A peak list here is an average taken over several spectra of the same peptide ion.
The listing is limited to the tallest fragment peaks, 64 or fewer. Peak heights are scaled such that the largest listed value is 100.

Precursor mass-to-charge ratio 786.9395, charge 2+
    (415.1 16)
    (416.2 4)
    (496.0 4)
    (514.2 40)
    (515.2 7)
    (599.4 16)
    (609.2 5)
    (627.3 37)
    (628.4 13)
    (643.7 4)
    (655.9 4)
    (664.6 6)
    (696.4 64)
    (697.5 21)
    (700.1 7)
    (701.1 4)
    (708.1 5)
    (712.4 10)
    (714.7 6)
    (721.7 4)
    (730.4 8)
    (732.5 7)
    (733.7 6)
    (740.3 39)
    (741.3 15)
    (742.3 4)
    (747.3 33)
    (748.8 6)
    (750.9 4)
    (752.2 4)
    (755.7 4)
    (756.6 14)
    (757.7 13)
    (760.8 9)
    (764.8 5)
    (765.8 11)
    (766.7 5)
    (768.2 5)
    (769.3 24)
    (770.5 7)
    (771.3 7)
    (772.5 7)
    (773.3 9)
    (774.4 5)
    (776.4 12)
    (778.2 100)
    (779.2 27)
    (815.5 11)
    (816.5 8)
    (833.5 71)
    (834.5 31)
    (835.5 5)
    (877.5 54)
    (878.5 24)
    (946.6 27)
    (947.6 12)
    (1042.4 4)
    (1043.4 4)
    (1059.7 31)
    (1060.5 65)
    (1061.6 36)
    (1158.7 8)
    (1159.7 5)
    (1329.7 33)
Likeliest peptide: LRQDGGLHSLHIAR [secure]
Elemental formula: C67H113N25O19
Intensity explained: 59%
Cleavages seen: 5 of 13
Species: Rattus norvegicus
Order not shown by the fragments: R2-D4, S9-R14
Explained peaks:
mz,ion
609.2,b6-18
627.3,b6
628.4,b6 13C
696.4,y6
697.5,y6 13C
712.4,a7
730.4,y13^2
740.3,b7
741.3,b7 13C
778.2,p-18^2
815.5,y7-18
833.5,y7
834.5,y7 13C
877.5,b8
878.5,b8 13C
946.6,y8
947.6,y8 13C
1060.5,y10
1061.6,y10 13C

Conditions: The sample was taken from Rattus norvegicus. Fragmentation technique: CID. The fragment scans are low resolution (about ±0.5 m/z).